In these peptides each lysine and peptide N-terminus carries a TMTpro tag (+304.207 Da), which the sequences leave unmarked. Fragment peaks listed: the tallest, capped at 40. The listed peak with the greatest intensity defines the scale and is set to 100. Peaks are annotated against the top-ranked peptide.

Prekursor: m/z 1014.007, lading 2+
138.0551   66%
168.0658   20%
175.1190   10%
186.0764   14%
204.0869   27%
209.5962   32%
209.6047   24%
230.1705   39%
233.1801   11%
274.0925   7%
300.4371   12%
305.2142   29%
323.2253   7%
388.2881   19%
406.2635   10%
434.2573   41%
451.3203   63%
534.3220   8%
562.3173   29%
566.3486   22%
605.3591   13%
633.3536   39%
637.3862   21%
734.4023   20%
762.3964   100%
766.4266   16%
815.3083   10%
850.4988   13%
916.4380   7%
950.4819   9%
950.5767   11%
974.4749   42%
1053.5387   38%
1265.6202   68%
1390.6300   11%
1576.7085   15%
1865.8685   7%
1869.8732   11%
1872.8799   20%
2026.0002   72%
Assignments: 451.3203 = y1 +K | 566.3486 = y2 +D | 637.3862 = y3 +A | 766.4266 = y4 +E | 1053.5387 = y7 +GTE | 1265.6202 = y9 +PD | 434.2573 = b1 +E | 562.3173 = b2 +Q | 633.3536 = b3 +A | 762.3964 = b4 +E | 974.4749 = b6 +PD | 1390.6300 = b10 | 1576.7085 = b12 +AD | 406.2635 = a1 | 534.3220 = a2 | 605.3591 = a3 | 734.4023 = a4 | 305.2142 = whole tag
Candidate: EQAEPDGTEEADK (prob. 99%)
Formula: C72[13C]14H137N17[15N]4O34 | Explained intensity: 57% | Bonds covered: 9 of 12 | From protein: Myosin-7 (MYH7, P12883) | Location: 371-383 | Species: Homo sapiens | Precursor neutral mass: 2025.999 Da

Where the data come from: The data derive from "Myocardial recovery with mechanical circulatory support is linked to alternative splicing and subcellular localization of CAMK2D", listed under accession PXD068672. Species of origin: Homo sapiens. Sample details: material: left ventricular myocardium. The protease here was trypsin. Tandem mass spectra were obtained on Q Exactive HF-X. Processing: isotope clusters collapsed and converted to charge 1; other peaks left as measured.